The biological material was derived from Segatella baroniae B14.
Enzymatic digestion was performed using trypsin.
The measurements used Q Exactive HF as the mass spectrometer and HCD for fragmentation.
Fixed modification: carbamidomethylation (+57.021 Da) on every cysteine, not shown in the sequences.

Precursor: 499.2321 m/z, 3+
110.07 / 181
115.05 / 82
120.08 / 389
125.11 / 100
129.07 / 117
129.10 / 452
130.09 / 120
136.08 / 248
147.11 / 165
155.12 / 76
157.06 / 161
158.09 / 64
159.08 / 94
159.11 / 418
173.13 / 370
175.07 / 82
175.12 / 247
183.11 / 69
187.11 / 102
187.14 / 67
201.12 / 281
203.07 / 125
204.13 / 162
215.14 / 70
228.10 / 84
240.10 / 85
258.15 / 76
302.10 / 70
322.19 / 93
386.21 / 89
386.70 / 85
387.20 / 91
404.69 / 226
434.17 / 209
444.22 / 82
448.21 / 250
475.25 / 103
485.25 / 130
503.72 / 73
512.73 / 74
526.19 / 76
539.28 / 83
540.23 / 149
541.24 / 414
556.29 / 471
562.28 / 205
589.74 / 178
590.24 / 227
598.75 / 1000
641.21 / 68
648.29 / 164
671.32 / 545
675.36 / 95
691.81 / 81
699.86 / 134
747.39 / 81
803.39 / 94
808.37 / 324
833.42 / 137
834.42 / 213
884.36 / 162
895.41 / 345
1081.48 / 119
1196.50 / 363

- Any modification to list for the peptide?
  Yes, record deamidation on N4.

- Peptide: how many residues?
  Residues: 13.

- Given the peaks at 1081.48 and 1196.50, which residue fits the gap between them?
  It works out to 115.02, which fits asparagine (N) with deamidation (residue mass 115.03).

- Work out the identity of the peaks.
  - 110.07: immonium H
- 120.08: immonium F
- 136.08: immonium Y
- 158.09: y1-NH3
- 159.11: internal SV-CO
- 173.13: a2
- 175.12: y1
- 183.11: b2-H2O
- 187.11: internal SV
- 201.12: b2
- 302.10: internal N[Deamidated]GE
- 322.19: y2
- 404.69: y6(2+)
- 448.21: y7(2+)
- 485.25: y3
- 503.72: y8-H2O(2+)
- 512.73: y8(2+)
- 541.24: y9(2+)
- 556.29: y4
- 590.24: y10-NH3(2+)
- 598.75: y10(2+)
- 648.29: y11(2+)
- 671.32: y5
- 691.81: y12(2+)
- 808.37: y6
- 895.41: y7
- 1081.48: y9
- 1196.50: y10

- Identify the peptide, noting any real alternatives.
  1) LSVN[Deamidated]GESHDAYFR | 99%

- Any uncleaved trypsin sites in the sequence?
  Zero.

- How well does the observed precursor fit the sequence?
  Expected m/z 499.2319; deviation +0.4 ppm.

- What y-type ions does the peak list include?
  y1, y2, y3, y4, y5, y6, y7, y8, y9, y10, y11 and y12.